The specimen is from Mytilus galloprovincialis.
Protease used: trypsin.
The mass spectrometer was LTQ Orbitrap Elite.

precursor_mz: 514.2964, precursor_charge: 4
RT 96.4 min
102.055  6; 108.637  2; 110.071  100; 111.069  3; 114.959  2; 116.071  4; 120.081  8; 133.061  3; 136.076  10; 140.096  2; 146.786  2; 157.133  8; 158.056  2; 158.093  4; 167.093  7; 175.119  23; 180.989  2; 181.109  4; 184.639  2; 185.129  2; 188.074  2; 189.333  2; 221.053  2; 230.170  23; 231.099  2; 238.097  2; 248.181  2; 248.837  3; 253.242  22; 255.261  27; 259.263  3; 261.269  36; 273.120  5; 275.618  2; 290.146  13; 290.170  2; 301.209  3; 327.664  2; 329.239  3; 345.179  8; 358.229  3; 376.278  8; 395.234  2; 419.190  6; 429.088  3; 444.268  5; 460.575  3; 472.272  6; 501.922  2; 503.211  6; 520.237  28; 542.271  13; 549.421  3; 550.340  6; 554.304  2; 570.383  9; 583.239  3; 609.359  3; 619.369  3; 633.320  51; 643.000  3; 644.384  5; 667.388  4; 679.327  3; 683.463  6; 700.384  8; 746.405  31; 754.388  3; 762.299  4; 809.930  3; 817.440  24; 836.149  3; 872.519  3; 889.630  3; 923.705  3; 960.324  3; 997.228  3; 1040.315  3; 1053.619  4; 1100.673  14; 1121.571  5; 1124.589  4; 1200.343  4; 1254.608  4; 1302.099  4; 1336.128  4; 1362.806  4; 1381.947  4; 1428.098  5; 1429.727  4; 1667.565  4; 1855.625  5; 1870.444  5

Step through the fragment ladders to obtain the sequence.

The precursor's neutral mass is 2053.156 Da, given m/z 514.2964 and charge 4+.

y ions read from the C-terminal end; the starting point is water plus a proton (19.018):
y1 175.119: +156.101 = R
y2 290.146: +115.027 = D
y3 419.190: +129.044 = E
y4 520.237: +101.047 = T
y5 633.320: +113.083 = L/I
y6 746.405: +113.085 = L/I
y7 817.440: +71.035 = A
End of the y ladder to MH+: 1236.72 = an unassigned stretch

b ladder (N-terminus first), start = proton (1.007):
b1 329.239: +328.232 = V with the terminal +229.16
b2 444.268: +115.029 = D
b(n) 1100.673: +656.405 = an unassigned stretch

Joining the ladders at b 1100.673 and y 817.440: 137.06 = H

Partial sequence: [TMT6plex]-VD{656.405}HALLTEDR. I and L are not distinguished.

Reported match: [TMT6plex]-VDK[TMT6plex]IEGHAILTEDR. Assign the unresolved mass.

K[TMT6plex]IEG accounts for the 656.405 gap (calc. 656.406).
Total: 2053.157 Da calculated, 2053.156 Da from the precursor.

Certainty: very strong
Peak annotations: immonium E (102.06) | immonium H (110.07) | internal AI-CO (157.13) | y1-NH3 (158.09) | y1 (175.12) | internal AI (185.13) | cleaved tag (230.17) | internal TE (231.10) | y2-NH3 (273.12) | y2 (290.15) | b1 (329.24) | y3 (419.19) | b2 (444.27) | y4-NH3 (503.21) | y4 (520.24) | b7++ (619.37) | y5 (633.32) | y6 (746.41) | y7 (817.44) | b6 (1100.67)